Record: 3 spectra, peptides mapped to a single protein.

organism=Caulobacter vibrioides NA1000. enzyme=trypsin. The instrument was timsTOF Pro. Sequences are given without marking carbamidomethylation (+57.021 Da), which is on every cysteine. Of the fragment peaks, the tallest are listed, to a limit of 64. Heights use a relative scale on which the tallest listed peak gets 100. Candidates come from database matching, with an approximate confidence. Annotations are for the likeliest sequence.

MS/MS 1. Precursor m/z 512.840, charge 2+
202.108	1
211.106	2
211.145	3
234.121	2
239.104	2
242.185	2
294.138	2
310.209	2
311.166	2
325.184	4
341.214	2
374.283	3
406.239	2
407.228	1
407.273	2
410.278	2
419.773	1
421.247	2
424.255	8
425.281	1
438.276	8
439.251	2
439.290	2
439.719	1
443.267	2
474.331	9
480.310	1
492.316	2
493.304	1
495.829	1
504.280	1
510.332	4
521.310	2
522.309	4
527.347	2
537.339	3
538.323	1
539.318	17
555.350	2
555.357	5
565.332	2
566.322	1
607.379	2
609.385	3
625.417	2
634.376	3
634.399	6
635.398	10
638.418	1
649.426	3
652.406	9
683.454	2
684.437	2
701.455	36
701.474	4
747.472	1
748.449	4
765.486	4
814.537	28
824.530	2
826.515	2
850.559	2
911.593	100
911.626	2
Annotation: 474.33 [y4] | 701.46 [y6] | 814.54 [y7] | 911.59 [y8] | 211.15 [b2] | 438.28 [b4] | 652.41 [b6] | 765.49 [b7] | 242.19 [y2-H2O] | 683.45 [y6-H2O] | 684.44 [y6-NH3] | 421.25 [b4-NH3] | 634.40 [b6-H2O] | 747.47 [b7-H2O] | 748.45 [b7-NH3] | 410.28 [a4] | 539.32 [int. PLNLT]
Proposed peptide: IPLNLTLLK
Chance of being right: 99%

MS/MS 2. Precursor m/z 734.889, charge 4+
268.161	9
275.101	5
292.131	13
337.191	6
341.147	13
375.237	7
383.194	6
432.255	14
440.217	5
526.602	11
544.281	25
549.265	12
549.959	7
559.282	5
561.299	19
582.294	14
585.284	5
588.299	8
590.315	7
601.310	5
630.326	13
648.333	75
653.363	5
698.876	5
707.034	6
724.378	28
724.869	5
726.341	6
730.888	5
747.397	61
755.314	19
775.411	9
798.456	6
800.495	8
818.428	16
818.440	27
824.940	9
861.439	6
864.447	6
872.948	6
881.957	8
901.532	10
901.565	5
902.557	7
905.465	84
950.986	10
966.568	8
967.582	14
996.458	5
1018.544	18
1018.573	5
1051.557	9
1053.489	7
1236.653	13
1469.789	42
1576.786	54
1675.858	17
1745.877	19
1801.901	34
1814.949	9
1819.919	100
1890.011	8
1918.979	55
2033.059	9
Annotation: 375.24 [y3] | 432.26 [y4] | 561.30 [y5] | 648.33 [y6] | 747.40 [y7] | 818.44 [y8] | 905.47 [y9] | 292.13 [b2] | 383.19 [b6^2+] | 1018.54 [b8] | 1236.65 [b10] | 724.38 [b13^2+] | 1576.79 [b14] | 1675.86 [b15] | 559.28 [b15^3+] | 881.96 [b16^2+] | 588.30 [b16^3+] | 1819.92 [b17] | 1918.98 [b18] | 707.03 [b20^3+] | 544.28 [y5-NH3] | 630.33 [y6-H2O] | 275.10 [b2-NH3] | 1745.88 [b16-NH3] | 872.95 [b16-H2O^2+] | 1801.90 [b17-H2O] | 950.99 [b18-H2O^2+] | 1051.56 [b20-NH3^2+] | 341.15 [int. PGGE] | 440.22 [int. PGGEV]
Proposed peptide: YQFKPTRPFAPGGEVSGVISAVSEGVTR
Chance of being right: 99%

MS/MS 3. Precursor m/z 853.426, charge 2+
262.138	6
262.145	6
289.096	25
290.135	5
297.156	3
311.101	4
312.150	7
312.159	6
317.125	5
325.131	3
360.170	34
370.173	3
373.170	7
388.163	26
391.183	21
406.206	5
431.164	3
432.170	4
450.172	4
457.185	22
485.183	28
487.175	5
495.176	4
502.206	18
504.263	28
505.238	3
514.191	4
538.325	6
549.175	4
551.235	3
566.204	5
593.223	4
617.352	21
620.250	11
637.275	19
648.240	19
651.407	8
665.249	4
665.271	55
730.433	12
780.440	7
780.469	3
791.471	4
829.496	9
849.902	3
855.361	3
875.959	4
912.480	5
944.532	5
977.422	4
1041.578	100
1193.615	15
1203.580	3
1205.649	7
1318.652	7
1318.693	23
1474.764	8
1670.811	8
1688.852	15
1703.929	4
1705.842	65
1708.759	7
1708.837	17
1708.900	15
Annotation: 262.14 [y2] | 391.18 [y3] | 504.26 [y4] | 617.35 [y5] | 730.43 [y6] | 829.50 [y7] | 944.53 [y8] | 1041.58 [y9] | 1318.69 [y11] | 1474.76 [y13] | 289.10 [b3] | 388.16 [b4] | 502.21 [b5] | 665.27 [b6] | 373.17 [y3-H2O] | 485.18 [b5-NH3] | 648.24 [b6-NH3] | 360.17 [a4] | 637.28 [a6] | 1705.84 [prec] | 317.13 [int. CGV] | 538.33 [int. PDVLI] | 651.41 [int. PDVLII]
Proposed peptide: ACGVNYPDVLIIEDK
Chance of being right: 99%

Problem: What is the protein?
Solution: Quinone oxidoreductase (CCNA_00095, A0A0H3C4H1).

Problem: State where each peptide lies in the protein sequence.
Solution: ACGVNYPDVLIIEDK (36-50), YQFKPTRPFAPGGEVSGVISAVSEGVTR (51-78), IPLNLTLLK (254-262).

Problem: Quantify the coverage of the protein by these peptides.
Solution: 52 of 332 residues; coverage 16%.